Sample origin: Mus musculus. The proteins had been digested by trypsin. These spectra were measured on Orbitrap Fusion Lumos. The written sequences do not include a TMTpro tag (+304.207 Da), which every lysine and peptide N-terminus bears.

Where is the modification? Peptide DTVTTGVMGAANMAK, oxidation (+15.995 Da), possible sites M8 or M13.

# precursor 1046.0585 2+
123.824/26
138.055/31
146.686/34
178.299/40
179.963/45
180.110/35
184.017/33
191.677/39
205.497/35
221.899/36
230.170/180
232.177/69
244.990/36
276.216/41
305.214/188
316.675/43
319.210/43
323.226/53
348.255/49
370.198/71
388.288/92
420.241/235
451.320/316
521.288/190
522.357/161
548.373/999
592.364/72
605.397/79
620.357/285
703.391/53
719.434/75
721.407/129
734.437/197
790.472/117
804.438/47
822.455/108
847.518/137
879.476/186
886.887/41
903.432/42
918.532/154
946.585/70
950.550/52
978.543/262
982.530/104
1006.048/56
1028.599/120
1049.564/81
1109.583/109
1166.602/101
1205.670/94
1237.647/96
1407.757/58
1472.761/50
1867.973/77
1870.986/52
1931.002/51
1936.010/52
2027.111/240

It is M13, and not M8, that fits y7 at 982.530, b8 at 1109.583 and b9 at 1166.602. Site assignment: M13 (DTVTTGVMGAANM(ox)AK).

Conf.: secure, 99%
Explained peaks: y1 (451.32), y2 (522.36), y7 (982.53), b1 (420.24), b2 (521.29), b3 (620.36), b4 (721.41), b5 (822.46), b6 (879.48), b7 (978.54), b8 (1109.58), b9 (1166.60), b10 (1237.65), y3-64 (605.40), y4-64 (719.43), y5-64 (790.47), y7-64 (918.53), y10-64 (1205.67), y12-64 (1407.76), b4-18 (703.39), b5-18 (804.44), a3 (592.36), a7 (950.55), cleaved tag (305.21)